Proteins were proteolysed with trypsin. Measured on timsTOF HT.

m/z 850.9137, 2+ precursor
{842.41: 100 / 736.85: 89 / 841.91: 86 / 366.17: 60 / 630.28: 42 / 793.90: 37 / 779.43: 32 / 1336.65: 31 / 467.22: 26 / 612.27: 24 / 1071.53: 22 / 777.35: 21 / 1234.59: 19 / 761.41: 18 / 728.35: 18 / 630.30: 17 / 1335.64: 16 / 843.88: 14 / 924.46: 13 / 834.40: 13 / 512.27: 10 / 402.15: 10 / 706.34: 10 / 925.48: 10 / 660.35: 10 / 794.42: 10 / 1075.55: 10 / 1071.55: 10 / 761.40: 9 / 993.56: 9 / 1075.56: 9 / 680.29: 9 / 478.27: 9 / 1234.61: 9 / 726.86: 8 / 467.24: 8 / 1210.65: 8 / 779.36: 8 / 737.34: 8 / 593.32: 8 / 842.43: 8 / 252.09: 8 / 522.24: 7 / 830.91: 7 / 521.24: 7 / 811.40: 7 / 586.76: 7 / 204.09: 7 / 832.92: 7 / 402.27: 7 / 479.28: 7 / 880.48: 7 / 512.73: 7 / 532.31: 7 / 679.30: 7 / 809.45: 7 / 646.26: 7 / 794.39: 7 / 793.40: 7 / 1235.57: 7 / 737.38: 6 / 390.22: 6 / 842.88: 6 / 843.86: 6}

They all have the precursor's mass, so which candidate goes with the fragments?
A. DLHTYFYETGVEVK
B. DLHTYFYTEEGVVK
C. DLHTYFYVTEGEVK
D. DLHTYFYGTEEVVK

B. Looking at matched b and y ions, we get 11 for A, 14 for B, 11 for C and 11 for D.

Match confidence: confident, 99%
Annotation:
366.17 b3
402.27 y4
467.22 b4
521.24 b8++
612.27 b5-H2O
630.28 b5
660.35 y6
728.35 y12-NH3++
736.85 y12++
761.41 y7
777.35 b6
793.40 y13++
841.91 precursor-H2O++
842.41 precursor-NH3++
924.46 y8
1071.53 y9
1234.61 y10
1335.64 y11